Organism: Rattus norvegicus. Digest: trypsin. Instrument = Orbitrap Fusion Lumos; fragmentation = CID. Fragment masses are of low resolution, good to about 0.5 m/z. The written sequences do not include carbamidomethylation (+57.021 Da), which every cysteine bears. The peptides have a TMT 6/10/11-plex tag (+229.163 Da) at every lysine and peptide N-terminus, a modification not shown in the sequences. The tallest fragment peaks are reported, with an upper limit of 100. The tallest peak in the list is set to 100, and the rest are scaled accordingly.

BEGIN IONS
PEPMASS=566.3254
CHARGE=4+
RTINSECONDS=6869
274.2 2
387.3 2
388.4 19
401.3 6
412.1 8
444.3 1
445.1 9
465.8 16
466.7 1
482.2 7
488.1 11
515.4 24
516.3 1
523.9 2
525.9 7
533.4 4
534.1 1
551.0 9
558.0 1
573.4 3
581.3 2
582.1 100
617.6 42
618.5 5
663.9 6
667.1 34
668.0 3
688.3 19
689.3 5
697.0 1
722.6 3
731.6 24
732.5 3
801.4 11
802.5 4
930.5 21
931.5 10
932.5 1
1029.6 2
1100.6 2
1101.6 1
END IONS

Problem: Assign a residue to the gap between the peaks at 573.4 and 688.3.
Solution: The gap amounts to 114.9; the matching residue is aspartate (D) at residue mass 115.0.

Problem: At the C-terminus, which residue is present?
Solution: Arginine (R).

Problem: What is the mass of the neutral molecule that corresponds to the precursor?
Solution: From (m/z − 1.00728) × 4 we get 2261.272 Da.

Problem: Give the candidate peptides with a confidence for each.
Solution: TIEDIEVAPPKAHEVR
How sure: confident

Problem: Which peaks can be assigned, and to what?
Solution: 274.2 y2; 388.4 y8^3; 412.1 y9^3; 444.3 b2; 445.1 y10^3; 465.8 b6^2; 488.1 y11^3; 515.4 b7^2; 525.9 y12^3; 533.4 y7^2; 551.0 b8^2; 573.4 b3; 582.1 y8^2; 617.6 y9^2; 663.9 b14^3; 667.1 y10^2; 688.3 b4; 689.3 b4+i; 722.6 y11-H2O^2; 731.6 y11^2; 801.4 b5; 802.5 b5+i; 930.5 b6 or b13^2; 1029.6 b7; 1100.6 b8; 1101.6 b8+i

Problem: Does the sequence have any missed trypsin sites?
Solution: Missed after K11; count 1.

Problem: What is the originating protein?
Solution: Alcohol dehydrogenase 1 (Adh1, P06757), residues 23 to 38 (not unique: other genes encoding it, 2).

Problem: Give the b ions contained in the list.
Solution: b2, b3, b4, b5, b6, b7, b8 and b14.